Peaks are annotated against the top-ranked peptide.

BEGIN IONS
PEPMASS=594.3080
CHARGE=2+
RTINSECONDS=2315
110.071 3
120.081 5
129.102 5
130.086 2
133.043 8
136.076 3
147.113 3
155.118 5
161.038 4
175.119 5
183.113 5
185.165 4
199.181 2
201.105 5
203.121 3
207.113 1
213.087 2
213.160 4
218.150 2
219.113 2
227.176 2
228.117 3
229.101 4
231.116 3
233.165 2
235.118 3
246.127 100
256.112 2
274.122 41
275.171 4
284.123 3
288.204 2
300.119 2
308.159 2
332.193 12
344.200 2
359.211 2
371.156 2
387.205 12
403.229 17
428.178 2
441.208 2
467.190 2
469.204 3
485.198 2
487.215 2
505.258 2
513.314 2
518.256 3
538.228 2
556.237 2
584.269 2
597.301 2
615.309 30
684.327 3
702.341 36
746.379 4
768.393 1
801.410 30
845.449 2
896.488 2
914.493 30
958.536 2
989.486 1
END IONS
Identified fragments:
m/z 246.13: a2
m/z 274.12: b2
m/z 702.34: y8
m/z 615.31: y7
m/z 914.49: y10
m/z 801.41: y9
m/z 403.23: y5
m/z 387.21: b3
m/z 332.19: y4
m/z 133.04: a1
m/z 129.10: y1-H2O
m/z 275.17: y3
m/z 213.16: int(IV)
m/z 185.17: int(IV-CO)
m/z 469.20: int(PDAGGA)
m/z 284.12: int(PDA)
m/z 518.26: y6
m/z 147.11: y1
m/z 684.33: y8-H2O
m/z 213.09: int(PD)
m/z 359.21: a3
m/z 300.12: int(SPD)
m/z 597.30: y7-H2O
m/z 199.18: int(II-CO)
m/z 227.18: int(II)
m/z 371.16: int(SPDA)
m/z 130.09: y1-NH3
m/z 256.11: b2-H2O
m/z 896.49: y10-H2O
m/z 308.16: y7 2+
m/z 218.15: y2
Best match: C[+57.0215]IIVSPDAGGAK
Confidence in the match: almost certain, 99%
Modified residues: carbamidomethylation on C1; Molecular formula: C50H86N14O17S; Monoisotopic mass: 1186.6016 Da; Matched intensity: 81%; Bonds covered: 10 of 11; Precursor neutral mass: 1186.601 Da; Order taken from the database: C1-I2

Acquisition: The sample analysed here came from Homo sapiens. Sample conditions: clinical group: histologically normal; time: adult; material: ovary; extract: SDS-PAGE gel protein fractionation; method: gel fractionation, LTQ Orbitrap Elite; fraction: 18. Fragment ions were generated by HCD.